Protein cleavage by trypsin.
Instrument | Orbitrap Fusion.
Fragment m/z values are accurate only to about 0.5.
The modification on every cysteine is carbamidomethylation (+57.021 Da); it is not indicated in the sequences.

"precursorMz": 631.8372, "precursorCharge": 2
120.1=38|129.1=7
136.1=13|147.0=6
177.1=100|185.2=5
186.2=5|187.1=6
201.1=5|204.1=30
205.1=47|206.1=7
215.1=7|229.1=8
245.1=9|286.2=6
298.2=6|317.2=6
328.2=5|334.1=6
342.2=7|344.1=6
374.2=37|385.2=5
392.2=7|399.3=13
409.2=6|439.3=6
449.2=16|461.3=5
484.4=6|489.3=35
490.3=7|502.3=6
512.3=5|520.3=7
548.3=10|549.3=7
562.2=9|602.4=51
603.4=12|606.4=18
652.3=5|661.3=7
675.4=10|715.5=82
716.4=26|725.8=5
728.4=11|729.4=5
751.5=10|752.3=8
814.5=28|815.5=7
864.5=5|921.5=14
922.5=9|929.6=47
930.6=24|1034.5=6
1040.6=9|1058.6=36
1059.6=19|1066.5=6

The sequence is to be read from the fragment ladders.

For precursor m/z 631.8372 and charge 2+: neutral mass 1261.660 Da.

y ladder, starting at 19.018 for water plus a proton, read from the C-terminus:
y1 147.0: +128.0 = K/Q
y2 204.1: +57.1 = G
y3 317.2: +113.1 = L/I
y4 374.2: +57.0 = G
y5 489.3: +115.1 = D
y6 602.4: +113.1 = L/I
y7 715.5: +113.1 = L/I
y8 814.5: +99.0 = V
y9 929.6: +115.1 = D
y10 1058.6: +129.0 = E
Last y ion to MH+: 204.1 = a gap that fits F + G, or G + M(+15.99) (order open)

For the b series, read from the N-terminus and start from a proton (1.007):
b2 205.1: +204.1 = a gap that fits F + G, or G + M(+15.99) (order open)
b3 334.1: +129.0 = E
b4 449.2: +115.1 = D
b5 548.3: +99.1 = V
b6 661.3: +113.0 = L/I

These singly charged ions give only part of the sequence: <gap 204.1>EDVLLDGLG(K/Q). Each L may be isoleucine.

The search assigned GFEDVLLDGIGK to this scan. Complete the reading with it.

204.1 Da is GF, whose residues add up to 204.090.
Its calculated mass is 1261.655 Da, and the precursor gives 1261.660.

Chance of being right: 0.99
Assignments: imm(F) 120.1, y1-H2O 129.1, y1 147.0, a2 177.1, y2-H2O 186.2, y2 204.1, b2 205.1, y3 317.2, b3 334.1, y4 374.2, b4 449.2, y5 489.3, y5 iso1 490.3, a5 520.3, b5 548.3, y6 602.4, b6 661.3, y7 715.5, y7 iso1 716.4, y8 814.5, y8 iso1 815.5, y9 929.6, y9 iso1 930.6, y10-H2O 1040.6, y10 1058.6